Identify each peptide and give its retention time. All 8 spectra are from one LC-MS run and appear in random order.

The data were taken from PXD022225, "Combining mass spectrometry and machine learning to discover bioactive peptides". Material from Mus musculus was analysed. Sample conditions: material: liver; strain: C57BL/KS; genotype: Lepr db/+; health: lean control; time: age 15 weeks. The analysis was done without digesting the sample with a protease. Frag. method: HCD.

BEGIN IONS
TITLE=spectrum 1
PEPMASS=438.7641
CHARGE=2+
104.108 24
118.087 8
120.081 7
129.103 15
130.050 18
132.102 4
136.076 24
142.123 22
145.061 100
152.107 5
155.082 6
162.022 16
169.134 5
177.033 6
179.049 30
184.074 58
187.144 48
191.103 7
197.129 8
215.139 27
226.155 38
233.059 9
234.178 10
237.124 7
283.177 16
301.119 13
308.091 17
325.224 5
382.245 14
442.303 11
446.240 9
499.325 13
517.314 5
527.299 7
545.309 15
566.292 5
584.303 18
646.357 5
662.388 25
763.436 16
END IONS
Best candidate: ITYGPKVV
Confidence: very high, 99%
Ion assignments: a_2 = 187.144, b_2 = 215.139, y_6 = 662.388, imm(Y) = 136.076, y_7 = 763.436, internal GPK = 283.177, internal GPKV = 382.245, y_5 = 499.325, y_4 = 442.303, internal YGPK = 446.240, y_1 = 118.087, b_2-H2O = 197.129, internal PKV = 325.224
Eluted at 28.9 min

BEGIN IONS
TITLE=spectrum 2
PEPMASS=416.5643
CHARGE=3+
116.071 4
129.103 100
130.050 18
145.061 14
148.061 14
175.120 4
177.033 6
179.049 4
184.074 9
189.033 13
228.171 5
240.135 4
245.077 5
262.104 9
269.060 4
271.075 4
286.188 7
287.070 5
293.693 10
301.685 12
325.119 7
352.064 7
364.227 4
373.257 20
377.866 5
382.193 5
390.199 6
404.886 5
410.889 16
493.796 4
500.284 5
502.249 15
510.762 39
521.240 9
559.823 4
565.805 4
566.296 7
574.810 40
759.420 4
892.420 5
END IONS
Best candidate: VKKENKMKNE
Confidence: very high, 99%
Ion assignments: y_9 2+ = 574.810, y_8 2+ = 510.762, y_1-H2O = 130.050, precursor-NH3 3+ = 410.889, y_8-NH3 2+ = 502.249, y_1 = 148.061, y_4 = 521.240, y_2 = 262.104, y_9-NH3 2+ = 566.296, y_3 = 390.199, b_2 = 228.171, y_7 = 892.420, y_6 2+ = 382.193, internal KKEN = 500.284, y_2-NH3 = 245.077, b_6 2+ = 364.227, y_9-H2O 2+ = 565.805, b_8 2+ = 493.796
Eluted at 0.5 min

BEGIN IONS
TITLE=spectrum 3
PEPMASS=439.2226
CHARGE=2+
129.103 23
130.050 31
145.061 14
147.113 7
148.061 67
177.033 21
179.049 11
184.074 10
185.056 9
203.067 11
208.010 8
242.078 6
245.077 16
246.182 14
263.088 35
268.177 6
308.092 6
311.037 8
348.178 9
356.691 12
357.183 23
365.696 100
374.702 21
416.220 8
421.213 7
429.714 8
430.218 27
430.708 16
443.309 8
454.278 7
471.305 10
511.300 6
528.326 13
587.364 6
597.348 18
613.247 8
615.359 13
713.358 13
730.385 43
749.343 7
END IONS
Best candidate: KRSVGSDE
Confidence: very high, 99%
Ion assignments: b_7 2+ = 365.696, y_1 = 148.061, b_7 = 730.385, y_2 = 263.088, y_1-H2O = 130.050, precursor-H2O 2+ = 430.218, b_7-NH3 2+ = 357.183, b_6-H2O = 597.348, precursor-NH3 2+ = 430.708, y_2-H2O = 245.077, internal GS = 145.061, b_5 = 528.326, b_6 = 615.359, b_7-NH3 = 713.358, b_7-H2O 2+ = 356.691, internal SD = 203.067, b_4 = 471.305, internal SD-H2O = 185.056, a_4 = 443.309, y_7 = 749.343, b_4-NH3 = 454.278, b_5-NH3 = 511.300, b_2-NH3 = 268.177, a_6 = 587.364
Eluted at 1.1 min

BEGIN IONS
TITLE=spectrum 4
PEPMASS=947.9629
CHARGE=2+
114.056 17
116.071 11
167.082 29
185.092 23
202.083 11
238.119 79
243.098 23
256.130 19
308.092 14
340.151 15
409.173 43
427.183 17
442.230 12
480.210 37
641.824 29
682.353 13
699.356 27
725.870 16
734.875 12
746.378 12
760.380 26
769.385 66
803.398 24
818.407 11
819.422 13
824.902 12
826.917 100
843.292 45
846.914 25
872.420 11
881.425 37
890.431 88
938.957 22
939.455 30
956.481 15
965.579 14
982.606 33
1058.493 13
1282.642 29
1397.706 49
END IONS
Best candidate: [Acetyl]-AEPSAPESKHKSSLNSSP
Confidence: very high, 99%
Ion assignments: y_16 2+ = 826.917, b_17 2+ = 890.431, internal PSA-H2O = 238.119, y_15-H2O 2+ = 769.385, y_13 = 1397.706, b_4-H2O = 409.173, b_17-H2O 2+ = 881.425, b_5-H2O = 480.210, precursor-H2O 2+ isotope = 939.455, y_12-H2O = 1282.642, y_12-H2O 2+ = 641.824, y_13 2+ = 699.356, b_16 2+ = 846.914, b_15 2+ = 803.398, b_2 = 243.098, y_2-H2O = 185.092, precursor-H2O 2+ = 938.957, internal PSA = 256.130, b_4 = 427.183, b_1 = 114.056, y_14-H2O 2+ = 725.870, b_3 = 340.151, y_9 = 956.481, b_10-H2O = 1058.493, y_8 = 819.422, b_14 2+ = 746.378, internal PESK = 442.230, y_14 2+ = 734.875, y_16-NH3 2+ = 818.407, y_1 = 116.071, internal NS = 202.083
Eluted at 14.1 min

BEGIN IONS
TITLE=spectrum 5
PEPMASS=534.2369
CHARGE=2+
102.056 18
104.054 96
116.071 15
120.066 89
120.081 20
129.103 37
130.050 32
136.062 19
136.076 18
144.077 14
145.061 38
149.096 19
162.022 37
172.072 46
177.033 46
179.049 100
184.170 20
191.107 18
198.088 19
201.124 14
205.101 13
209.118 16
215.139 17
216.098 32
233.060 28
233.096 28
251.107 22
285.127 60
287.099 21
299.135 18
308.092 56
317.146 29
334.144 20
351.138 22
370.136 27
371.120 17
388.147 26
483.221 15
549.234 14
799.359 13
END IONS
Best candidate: NGDTITNTMT
Confidence: very high, 99%
Ion assignments: imm(M) = 104.054, y_1 = 120.066, b_2 = 172.072, internal TNT = 317.146, y_2-H2O = 233.096, b_4-H2O = 370.136, b_4 = 388.147, y_2 = 251.107, b_3 = 287.099, y_3-H2O = 334.144, internal TNT-H2O = 299.135, y_1-H2O = 102.056, b_4-NH3 = 371.120, b_5-H2O = 483.221, y_5-H2O = 549.234, a_2 = 144.077, b_8-H2O = 799.359
Eluted at 24.8 min

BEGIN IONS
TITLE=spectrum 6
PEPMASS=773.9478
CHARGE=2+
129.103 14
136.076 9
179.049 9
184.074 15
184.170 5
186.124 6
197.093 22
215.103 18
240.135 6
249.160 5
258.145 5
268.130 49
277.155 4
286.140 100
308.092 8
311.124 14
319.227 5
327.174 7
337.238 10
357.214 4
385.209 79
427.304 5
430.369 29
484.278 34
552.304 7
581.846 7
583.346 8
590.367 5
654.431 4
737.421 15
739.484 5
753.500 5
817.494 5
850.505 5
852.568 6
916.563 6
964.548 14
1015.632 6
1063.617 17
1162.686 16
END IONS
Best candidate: [Acetyl]-ATAVVVNIGKKLYE
Confidence: very high, 99%
Ion assignments: b_3 = 286.140, b_4 = 385.209, b_3-H2O = 268.130, b_5 = 484.278, b_2-H2O = 197.093, b_2 = 215.103, y_9 = 1063.617, y_10 = 1162.686, y_6 = 737.421, y_8 = 964.548, y_2 = 311.124, imm(Y) = 136.076, b_6 = 583.346, y_4 = 552.304, y_10 2+ = 581.846, internal GK = 186.124, y_7 = 850.505, internal IGKK = 427.304, internal LY-CO = 249.160, a_3 = 258.145, internal LY = 277.155, a_4 = 357.214
Eluted at 107.6 min

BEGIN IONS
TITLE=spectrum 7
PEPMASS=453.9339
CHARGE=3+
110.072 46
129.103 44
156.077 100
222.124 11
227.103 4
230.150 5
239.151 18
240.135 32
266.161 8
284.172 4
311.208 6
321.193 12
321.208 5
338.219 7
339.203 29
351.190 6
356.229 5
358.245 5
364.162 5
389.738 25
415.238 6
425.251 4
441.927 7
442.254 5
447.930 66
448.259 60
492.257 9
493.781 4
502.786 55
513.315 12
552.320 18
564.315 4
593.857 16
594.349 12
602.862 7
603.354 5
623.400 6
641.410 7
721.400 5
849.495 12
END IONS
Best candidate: QKVPEHKTKKH
Confidence: very high, 99%
Ion assignments: y_1 = 156.077, precursor-H2O 3+ = 447.930, precursor-NH3 3+ = 448.259, y_8 2+ = 502.786, imm(H) = 110.072, b_2-NH3 = 240.135, b_3-NH3 = 339.203, y_6 2+ = 389.738, y_9 2+ = 552.320, b_2-H2O = 239.151, b_10-H2O 2+ = 593.857, y_4 = 513.315, b_10-NH3 2+ = 594.349, internal PEHK = 492.257, y_2-H2O = 266.161, y_5 = 641.410, b_3-H2O = 338.219, b_10 2+ = 602.862, b_6-H2O 2+ = 351.190, y_5-H2O = 623.400, b_7-H2O 2+ = 415.238, internal KT = 230.150, internal KTK = 358.245, internal PEHKTK = 721.400, b_3 = 356.229, y_5 2+ = 321.208, internal PEH = 364.162, y_8-H2O 2+ = 493.781, internal PE = 227.103, b_5-H2O = 564.315, y_2 = 284.172
Eluted at 3.9 min

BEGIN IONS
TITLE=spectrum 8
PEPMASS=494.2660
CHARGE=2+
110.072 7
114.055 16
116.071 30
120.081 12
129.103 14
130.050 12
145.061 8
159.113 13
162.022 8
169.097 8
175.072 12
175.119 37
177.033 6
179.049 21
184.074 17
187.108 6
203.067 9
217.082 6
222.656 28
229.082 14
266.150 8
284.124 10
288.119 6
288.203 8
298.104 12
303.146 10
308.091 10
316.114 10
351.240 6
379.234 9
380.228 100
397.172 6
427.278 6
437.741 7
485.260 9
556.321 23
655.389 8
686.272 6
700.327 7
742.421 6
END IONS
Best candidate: [Acetyl]-ADSVERLR
Confidence: very high, 99%
Ion assignments: y_6 2+ = 380.228, y_1 = 175.119, y_4-NH3 = 556.321, b_1 = 114.055, b_2 = 229.082, internal SV-CO = 159.113, b_3-H2O = 298.104, internal DS-CO = 175.072, b_3 = 316.114, internal DS = 203.067, precursor-H2O 2+ = 485.260, internal SV-H2O = 169.097, y_5-NH3 = 655.389, y_2 = 288.203, b_6 = 700.327, y_7 2+ = 437.741, internal SV = 187.108, a_3 = 288.119, y_3-NH3 = 427.278, y_6-NH3 = 742.421, b_4-H2O = 397.172
Eluted at 26.2 min